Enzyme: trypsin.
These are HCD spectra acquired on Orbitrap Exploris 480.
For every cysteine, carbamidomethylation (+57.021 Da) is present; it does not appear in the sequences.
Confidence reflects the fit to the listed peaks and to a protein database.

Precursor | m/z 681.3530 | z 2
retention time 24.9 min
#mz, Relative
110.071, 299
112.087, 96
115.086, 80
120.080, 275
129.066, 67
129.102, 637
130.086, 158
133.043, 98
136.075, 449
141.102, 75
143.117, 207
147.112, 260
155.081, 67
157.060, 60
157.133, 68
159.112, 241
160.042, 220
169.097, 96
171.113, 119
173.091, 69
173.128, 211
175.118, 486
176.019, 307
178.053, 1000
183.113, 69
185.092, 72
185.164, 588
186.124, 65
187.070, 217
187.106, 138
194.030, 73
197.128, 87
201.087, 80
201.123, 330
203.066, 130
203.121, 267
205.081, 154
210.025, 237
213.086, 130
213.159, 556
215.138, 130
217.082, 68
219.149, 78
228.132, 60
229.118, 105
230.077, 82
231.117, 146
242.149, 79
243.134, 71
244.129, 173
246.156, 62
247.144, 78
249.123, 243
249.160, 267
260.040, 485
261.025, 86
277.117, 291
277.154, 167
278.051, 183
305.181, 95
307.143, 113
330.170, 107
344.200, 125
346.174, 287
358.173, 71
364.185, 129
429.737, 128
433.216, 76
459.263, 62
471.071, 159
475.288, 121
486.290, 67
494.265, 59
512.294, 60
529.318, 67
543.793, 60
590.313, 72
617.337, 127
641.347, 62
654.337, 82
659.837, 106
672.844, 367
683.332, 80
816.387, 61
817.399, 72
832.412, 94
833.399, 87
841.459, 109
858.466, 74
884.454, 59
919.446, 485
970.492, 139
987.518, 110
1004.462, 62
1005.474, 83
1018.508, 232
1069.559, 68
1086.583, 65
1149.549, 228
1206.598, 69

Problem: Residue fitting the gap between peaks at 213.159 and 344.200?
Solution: That is a gap of 131.041, so it matches methionine (M) (residue mass 131.040).

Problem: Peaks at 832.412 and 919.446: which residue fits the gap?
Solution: Taking the difference yields 87.034, in agreement with serine (S), residue mass 87.032.

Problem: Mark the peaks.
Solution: 129.102 [y(1)-H2O] | 185.164 [a(2)] | 213.159 [b(2)] | 919.446 [y(9)] | 672.844 [prec-NH3++] | 147.112 [y(1)] | 1018.508 [y(10)] | 1149.549 [y(11)] | 130.086 [y(1)-NH3] | 344.200 [b(3)] | 475.288 [y(5)] | 305.181 [y(3)] | 832.412 [y(8)] | 590.313 [y(6)] | 228.132 [internal-GLG]

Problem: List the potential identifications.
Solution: LVMVSNQDGLGTK - good